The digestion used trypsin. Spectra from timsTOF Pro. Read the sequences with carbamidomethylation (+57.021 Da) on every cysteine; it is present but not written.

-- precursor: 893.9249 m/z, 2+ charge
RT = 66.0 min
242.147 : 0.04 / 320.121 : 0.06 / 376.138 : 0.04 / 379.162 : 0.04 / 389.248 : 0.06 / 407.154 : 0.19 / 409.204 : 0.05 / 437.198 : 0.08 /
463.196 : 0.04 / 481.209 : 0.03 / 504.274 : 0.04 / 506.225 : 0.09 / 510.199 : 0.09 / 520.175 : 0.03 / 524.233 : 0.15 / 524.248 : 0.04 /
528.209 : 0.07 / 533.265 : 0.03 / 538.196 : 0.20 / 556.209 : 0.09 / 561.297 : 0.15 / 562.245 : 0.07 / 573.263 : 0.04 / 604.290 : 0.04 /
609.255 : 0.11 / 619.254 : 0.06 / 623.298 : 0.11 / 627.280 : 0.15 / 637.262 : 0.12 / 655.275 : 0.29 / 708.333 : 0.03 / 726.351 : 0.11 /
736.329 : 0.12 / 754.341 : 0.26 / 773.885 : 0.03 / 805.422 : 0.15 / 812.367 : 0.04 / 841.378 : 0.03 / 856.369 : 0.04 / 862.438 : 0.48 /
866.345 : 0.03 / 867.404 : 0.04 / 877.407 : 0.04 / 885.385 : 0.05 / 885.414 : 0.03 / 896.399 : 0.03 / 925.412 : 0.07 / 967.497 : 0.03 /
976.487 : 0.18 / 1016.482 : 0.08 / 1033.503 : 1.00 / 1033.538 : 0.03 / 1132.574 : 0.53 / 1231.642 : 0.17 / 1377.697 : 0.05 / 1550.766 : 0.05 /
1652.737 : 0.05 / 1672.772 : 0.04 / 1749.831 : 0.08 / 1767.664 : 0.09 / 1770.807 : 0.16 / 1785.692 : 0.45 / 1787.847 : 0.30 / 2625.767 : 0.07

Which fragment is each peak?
{"y3": 389.25, "y4": 504.27, "y5": 561.30, "y7": 805.42, "y8": 862.44, "y9": 976.49, "y10": 1033.50, "y11": 1132.57, "y12": 1231.64, "b5": 556.21, "b6": 655.28, "b7": 754.34, "b9": 925.41, "y10-NH3": 1016.48, "y13-NH3": 1377.70, "y15-H2O": 1550.77, "b5-H2O": 538.20, "b6-H2O": 637.26, "b7-H2O": 736.33, "a5": 528.21, "a6": 627.28, "a7": 726.35, "prec-NH3²⁺": 885.41, "internal-FGD": 320.12}

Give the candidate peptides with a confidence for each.
MSSSYVVGNGPFGDITR
Reliability: secure, 99%

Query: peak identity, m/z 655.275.
That peak, m/z 655.275, is b6: the first 6 residues (MSSSYV), charge 1+.

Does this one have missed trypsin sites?
It has none.